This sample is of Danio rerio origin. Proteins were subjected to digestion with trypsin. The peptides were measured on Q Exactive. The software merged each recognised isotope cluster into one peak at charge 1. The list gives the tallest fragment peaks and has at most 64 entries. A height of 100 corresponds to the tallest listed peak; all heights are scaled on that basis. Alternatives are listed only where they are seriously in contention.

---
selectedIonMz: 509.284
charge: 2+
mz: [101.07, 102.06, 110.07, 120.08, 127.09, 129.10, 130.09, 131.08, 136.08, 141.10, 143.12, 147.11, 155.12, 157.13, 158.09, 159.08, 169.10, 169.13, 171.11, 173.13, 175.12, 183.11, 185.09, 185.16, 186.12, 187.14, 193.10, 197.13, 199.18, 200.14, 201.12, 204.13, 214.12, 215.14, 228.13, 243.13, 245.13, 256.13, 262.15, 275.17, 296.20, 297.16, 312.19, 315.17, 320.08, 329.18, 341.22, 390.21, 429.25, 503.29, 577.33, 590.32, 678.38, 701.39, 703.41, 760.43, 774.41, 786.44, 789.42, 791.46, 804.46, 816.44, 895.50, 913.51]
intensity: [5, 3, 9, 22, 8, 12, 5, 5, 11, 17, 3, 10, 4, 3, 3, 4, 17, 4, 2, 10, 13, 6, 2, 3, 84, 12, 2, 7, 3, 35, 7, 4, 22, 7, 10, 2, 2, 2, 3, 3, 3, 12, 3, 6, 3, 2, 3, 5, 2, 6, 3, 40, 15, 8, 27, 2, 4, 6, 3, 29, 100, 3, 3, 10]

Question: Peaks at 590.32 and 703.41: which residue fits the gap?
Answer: The residue matching the gap of 113.09 is leucine or isoleucine (L/I), residue mass 113.08.

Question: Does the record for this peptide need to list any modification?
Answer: No reportable modification.

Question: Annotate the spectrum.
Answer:
175.12,y1 +R
262.15,y2 +S
390.21,y3 +Q
503.29,y4 +L
590.32,y5 +S
703.41,y6 +I
804.46,y7 +T
214.12,b2 +NV
315.17,b3 +T
158.09,y1-NH3
245.13,y2-NH3
786.44,y7-H2O
297.16,b3-H2O
186.12,a2
173.13,internal VT-CO
183.11,internal VT-H2O
187.14,internal TI-CO
197.13,internal TI-H2O
201.12,internal VT
215.14,internal TI
329.18,internal SLQ
101.07,immonium Q

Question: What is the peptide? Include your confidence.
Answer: NVTISLQSR, probability 0.90

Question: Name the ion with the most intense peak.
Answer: The peak at m/z 804.46 belongs to y7, i.e. the last 7 residues (TISLQSR), charge 1+.

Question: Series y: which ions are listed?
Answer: y1, y2, y3, y4, y5, y6 and y7.

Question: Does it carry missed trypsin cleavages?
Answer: No.